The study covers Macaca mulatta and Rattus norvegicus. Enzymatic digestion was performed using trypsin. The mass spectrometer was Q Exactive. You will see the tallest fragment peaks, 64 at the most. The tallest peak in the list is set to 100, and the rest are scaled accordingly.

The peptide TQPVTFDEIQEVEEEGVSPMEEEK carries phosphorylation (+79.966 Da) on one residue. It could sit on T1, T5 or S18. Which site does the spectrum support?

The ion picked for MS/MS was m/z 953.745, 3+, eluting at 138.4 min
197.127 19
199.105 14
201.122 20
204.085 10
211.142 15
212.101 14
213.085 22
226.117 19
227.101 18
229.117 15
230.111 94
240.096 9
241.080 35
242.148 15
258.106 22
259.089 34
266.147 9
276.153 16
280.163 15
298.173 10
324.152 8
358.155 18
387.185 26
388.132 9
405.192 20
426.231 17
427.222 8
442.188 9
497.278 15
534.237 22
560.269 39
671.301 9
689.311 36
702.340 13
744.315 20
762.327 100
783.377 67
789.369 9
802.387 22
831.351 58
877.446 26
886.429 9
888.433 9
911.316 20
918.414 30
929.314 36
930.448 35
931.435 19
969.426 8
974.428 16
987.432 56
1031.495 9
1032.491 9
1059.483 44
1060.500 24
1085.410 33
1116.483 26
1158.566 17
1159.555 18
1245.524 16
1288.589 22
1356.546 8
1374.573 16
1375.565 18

The answer is S18, corresponding to TQPVTFDEIQEVEEEGVS[Phospho]PMEEEK. The ion evidence from b8 at 918.414, y7 at 929.314 and y9 at 1085.410 matches a modified S18 and not a modification on T5. Placement on S18 fits b2 at 230.111, y7 at 929.314 and y9 at 1085.410; placement on T1 does not.

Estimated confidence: 99%
Annotated peaks: {"762.327": "y6", "230.111": "b2", "831.351": "y7-H3PO4", "987.432": "y9-H3PO4", "560.269": "PVTFD internal", "929.314": "y7", "689.311": "PVTFDE internal", "241.080": "EE-H2O internal", "259.089": "EE internal", "1085.410": "y9", "918.414": "b8", "387.185": "y3-H2O", "1116.483": "y10-H3PO4", "213.085": "b2-NH3", "258.106": "QE internal", "1288.589": "b11", "534.237": "y4", "201.122": "VT internal", "405.192": "y3", "744.315": "y6-H2O", "911.316": "y7-H2O", "197.127": "PV internal", "226.117": "QP internal", "1375.565": "y12-H3PO4 13C", "358.155": "DEI internal", "1159.555": "b10", "426.231": "b4", "1245.524": "y11-H3PO4", "1374.573": "y12-H3PO4", "276.153": "y2", "242.148": "IQ internal", "229.117": "EV internal", "280.163": "PVT-H2O internal", "212.101": "b2-H2O", "298.173": "PVT internal", "1032.491": "b9 13C", "789.369": "b7", "1031.495": "b9", "388.132": "EEE internal", "240.096": "QE-H2O internal"}